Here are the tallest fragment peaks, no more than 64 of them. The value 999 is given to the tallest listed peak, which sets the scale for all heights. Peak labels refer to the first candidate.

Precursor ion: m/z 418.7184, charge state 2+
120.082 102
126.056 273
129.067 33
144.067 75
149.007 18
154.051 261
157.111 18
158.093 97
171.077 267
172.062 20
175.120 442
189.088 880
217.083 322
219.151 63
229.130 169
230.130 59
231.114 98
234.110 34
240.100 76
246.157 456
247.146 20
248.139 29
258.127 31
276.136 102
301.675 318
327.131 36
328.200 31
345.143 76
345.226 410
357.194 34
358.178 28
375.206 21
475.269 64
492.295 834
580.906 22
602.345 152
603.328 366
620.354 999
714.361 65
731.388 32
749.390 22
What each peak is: {"175.120": "y1+", "246.157": "y2+", "345.226": "y3+", "492.295": "y4+", "620.354": "y5+", "749.390": "y6+", "375.206": "y6++", "217.083": "b2+", "345.143": "b3+", "157.111": "y1-H2O+", "158.093": "y1-NH3+", "229.130": "y2-NH3+", "328.200": "y3-NH3+", "475.269": "y4-NH3+", "603.328": "y5-NH3+", "731.388": "y6-H2O+", "327.131": "b3-H2O+", "189.088": "a2+", "219.151": "internal FV-CO", "247.146": "internal FV", "248.139": "internal QF-CO", "276.136": "internal QF", "120.082": "imm F"}
Proposed peptide: SEQFVAR - 0.99
PTMs: none; Calculated monoisotopic mass: 835.4188 Da; Matched intensity: 75%; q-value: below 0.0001; Neutral mass: 835.422 Da; Stretches of unproven order: none

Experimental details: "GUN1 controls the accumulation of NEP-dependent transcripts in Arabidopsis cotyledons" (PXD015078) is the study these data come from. In terms of species, the sample is from Arabidopsis thaliana. Soluble protein extracts from 6-day-old seedlings grown on plates with or without the plastid translation inhibitor lincomycin were analysed by DDA proteomics to find chloroplast transit peptide fragments. Wild type and gun1 mutants were compared; the runs here are wild type (Col-0) only. The sample: strain: Col-0; genotype: wild type; material: seedlings (cotyledons); treatment: none (no lincomycin); time: 6 days after sowing; extract: soluble protein fraction. Proteolysis: trypsin. Instrument used: Q Exactive.